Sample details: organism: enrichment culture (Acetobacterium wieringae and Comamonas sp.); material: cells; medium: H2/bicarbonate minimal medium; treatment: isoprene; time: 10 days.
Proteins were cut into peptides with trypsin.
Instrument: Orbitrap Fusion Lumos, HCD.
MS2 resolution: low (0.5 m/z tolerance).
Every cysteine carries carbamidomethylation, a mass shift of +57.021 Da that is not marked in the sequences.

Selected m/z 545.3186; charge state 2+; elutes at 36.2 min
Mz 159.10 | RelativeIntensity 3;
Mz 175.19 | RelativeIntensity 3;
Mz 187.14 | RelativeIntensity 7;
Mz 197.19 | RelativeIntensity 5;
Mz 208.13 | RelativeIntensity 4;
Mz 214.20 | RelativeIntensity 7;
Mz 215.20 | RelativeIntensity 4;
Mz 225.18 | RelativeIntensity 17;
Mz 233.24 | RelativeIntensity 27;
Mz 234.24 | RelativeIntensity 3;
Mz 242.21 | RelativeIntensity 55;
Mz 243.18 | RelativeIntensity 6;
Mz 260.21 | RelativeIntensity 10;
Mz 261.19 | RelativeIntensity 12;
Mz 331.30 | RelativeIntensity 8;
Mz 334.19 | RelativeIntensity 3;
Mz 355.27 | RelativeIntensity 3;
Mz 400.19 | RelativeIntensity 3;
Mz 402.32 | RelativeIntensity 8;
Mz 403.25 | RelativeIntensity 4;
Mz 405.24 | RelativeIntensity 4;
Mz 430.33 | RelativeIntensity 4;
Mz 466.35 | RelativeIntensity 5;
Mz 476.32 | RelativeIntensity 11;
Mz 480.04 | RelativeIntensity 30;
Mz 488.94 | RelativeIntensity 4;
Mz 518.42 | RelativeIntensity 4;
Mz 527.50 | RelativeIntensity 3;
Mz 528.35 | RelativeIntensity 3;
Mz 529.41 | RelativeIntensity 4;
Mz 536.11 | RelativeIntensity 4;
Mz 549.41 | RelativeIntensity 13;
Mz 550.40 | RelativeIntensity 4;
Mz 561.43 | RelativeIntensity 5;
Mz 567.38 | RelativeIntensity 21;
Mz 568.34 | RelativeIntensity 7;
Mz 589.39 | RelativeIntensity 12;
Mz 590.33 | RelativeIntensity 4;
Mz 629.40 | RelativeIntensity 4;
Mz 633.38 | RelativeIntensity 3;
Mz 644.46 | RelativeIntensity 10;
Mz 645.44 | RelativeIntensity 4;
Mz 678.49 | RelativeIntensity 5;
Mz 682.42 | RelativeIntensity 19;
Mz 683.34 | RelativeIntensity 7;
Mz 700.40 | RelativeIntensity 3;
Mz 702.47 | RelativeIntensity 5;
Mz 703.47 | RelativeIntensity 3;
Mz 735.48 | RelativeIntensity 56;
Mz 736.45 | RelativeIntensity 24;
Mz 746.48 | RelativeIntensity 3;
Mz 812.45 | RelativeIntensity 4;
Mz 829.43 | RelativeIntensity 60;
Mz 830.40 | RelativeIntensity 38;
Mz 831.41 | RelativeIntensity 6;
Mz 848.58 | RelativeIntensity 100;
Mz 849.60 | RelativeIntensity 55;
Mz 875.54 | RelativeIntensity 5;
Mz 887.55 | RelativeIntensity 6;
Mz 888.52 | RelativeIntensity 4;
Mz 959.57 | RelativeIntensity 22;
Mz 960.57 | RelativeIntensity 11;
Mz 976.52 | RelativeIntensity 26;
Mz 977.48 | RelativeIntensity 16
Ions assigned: [(848.58, "y8"), (735.48, "y7"), (242.21, "b2"), (849.60, "y8 iso1"), (480.04, "y9-H2O^2"), (976.52, "y9"), (736.45, "y7 iso1"), (959.57, "y9-NH3"), (225.18, "b2-NH3"), (977.48, "y9 iso1"), (549.41, "y5"), (960.57, "y9-NH3 iso1"), (260.21, "y2"), (331.30, "y3"), (402.32, "y4"), (214.20, "a2"), (678.49, "y6"), (812.45, "b8-H2O"), (488.94, "y9^2"), (550.40, "y5 iso1"), (355.27, "b3")]
Putative peptide: IQIGEFAALK (firm, 99%)
Modified residues: none
Molecular formula: C51H84N12O14
Theoretical neutral mass: 1088.6230 Da
Error: -0.3 ppm
Explained intensity: 57%
Bond coverage: 8 of 9
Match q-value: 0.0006
Neutral mass: 1088.623 Da